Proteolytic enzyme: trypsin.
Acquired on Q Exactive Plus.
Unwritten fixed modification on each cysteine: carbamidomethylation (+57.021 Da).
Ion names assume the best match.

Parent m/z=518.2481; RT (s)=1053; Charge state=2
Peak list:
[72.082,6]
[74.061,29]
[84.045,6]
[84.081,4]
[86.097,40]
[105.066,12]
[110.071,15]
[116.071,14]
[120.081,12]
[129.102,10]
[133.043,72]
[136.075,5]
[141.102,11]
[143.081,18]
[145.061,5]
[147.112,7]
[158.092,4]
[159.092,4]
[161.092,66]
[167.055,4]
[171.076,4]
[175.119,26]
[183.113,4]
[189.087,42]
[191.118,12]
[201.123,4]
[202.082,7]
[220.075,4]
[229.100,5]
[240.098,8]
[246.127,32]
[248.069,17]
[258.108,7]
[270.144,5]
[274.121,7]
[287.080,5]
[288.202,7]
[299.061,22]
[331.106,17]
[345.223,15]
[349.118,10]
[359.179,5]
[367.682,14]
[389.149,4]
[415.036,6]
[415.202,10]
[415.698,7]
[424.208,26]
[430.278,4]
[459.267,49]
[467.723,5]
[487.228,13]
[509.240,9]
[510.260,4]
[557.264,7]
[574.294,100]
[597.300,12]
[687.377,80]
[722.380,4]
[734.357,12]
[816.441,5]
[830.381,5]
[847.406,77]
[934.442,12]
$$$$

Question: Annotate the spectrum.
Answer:
* 175.119 = y1
* 288.202 = y2
* 345.223 = y3
* 459.267 = y4
* 574.294 = y5
* 687.377 = y6
* 847.406 = y7
* 424.208 = y7^2
* 934.442 = y8
* 467.723 = y8^2
* 189.087 = b2
* 349.118 = b3
* 158.092 = y1-NH3
* 557.264 = y5-NH3
* 830.381 = y7-NH3
* 415.202 = y7-H2O^2
* 415.698 = y7-NH3^2
* 171.076 = b2-H2O
* 331.106 = b3-H2O
* 74.061 = a1
* 161.092 = a2
* 509.240 = p-H2O^2
* 220.075 = internal SC-CO
* 246.127 = internal CL-CO
* 248.069 = internal SC
* 274.121 = internal CL
* 389.149 = internal CLD
* 86.097 = imm L/I
* 133.043 = imm C(cam)

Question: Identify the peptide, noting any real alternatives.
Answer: TSCLDNGLR (confident)